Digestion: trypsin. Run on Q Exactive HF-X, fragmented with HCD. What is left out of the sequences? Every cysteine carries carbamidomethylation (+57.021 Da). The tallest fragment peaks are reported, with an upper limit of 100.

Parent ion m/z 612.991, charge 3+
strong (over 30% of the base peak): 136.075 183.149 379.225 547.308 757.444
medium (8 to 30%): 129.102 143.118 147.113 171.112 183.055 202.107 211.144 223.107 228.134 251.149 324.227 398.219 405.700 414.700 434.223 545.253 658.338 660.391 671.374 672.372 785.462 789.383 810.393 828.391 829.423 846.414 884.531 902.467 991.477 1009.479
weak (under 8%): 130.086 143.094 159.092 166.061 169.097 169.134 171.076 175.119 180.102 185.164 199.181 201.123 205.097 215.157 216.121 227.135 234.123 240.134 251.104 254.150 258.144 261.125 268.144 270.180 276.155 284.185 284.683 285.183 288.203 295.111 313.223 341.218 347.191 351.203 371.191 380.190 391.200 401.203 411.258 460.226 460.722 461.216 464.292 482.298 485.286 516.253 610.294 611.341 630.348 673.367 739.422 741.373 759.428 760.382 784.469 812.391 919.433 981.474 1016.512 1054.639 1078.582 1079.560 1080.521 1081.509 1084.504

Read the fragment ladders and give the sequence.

Given a precursor m/z of 612.991 and a charge of 3+, the neutral mass equals 1835.951 Da.

y series from the C-terminal end, starting value H2O + H+ (19.018):
y1 147.113: +128.095 = K
y2 276.155: +129.042 = E
y3 347.191: +71.036 = A
y4 434.223: +87.032 = S
y5 547.308: +113.085 = L/I
y6 660.391: +113.083 = L/I
y7 757.444: +97.053 = P
y(n) 1078.582: +321.138 = an unassigned stretch
Gap between the last y ion and the whole peptide (MH+): 758.38 = an unassigned stretch

Reading from the N-terminal end, the b series starts at a proton (1.007):
b2 251.149: +250.142 = maybe H + L/I; order not shown
b3 398.219: +147.070 = F
b4 545.253: +147.034 = M(+15.99)
b5 658.338: +113.085 = L/I
b7 846.414: +188.076 = maybe G + M, or S + T; order not shown
b8 1009.479: +163.065 = Y
b9 1080.521: +71.042 = A

The complement of y 1078.582 lies 101.05 from b 658.338: T
The complement of y 1078.582 lies 87.03 from b 846.414: S

These steps get as far as {250.142}FM[Oxidation]LTSYAPLLSAEK, leaving the gaps open. Read L as L or I.

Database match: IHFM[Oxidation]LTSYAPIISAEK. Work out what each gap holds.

IH accounts for the 250.142 gap (calc. 250.143).
The peptide's calculated mass is 1835.949 Da.

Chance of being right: 99%
Assigned peaks: 129.10 -> y1-18 | 130.09 -> y1-17 | 136.08 -> Y immonium | 147.11 -> y1 | 169.10 -> int. AP | 183.15 -> int. PI-28 | 201.12 -> int. IS | 211.14 -> int. PI | 223.11 -> int. SY-28 | 251.10 -> int. SY | 251.15 -> b2 | 258.14 -> y2-18 | 261.13 -> int. M[Oxidation]L | 276.16 -> y2 | 295.11 -> int. FM[Oxidation] | 324.23 -> int. PII | 347.19 -> y3 | 371.19 -> b6-18^2 | 379.23 -> y7^2 | 398.22 -> b3 | 401.20 -> int. ISAE | 411.26 -> int. PIIS | 434.22 -> y4 | 482.30 -> int. PIISA | 545.25 -> b4 | 547.31 -> y5 | 611.34 -> int. PIISAE | 658.34 -> b5 | 660.39 -> y6 | 741.37 -> b6-18 | 757.44 -> y7 | 846.41 -> b7 | 991.48 -> b8-18 | 1009.48 -> b8 | 1016.51 -> b9-64 | 1078.58 -> y10 | 1080.52 -> b9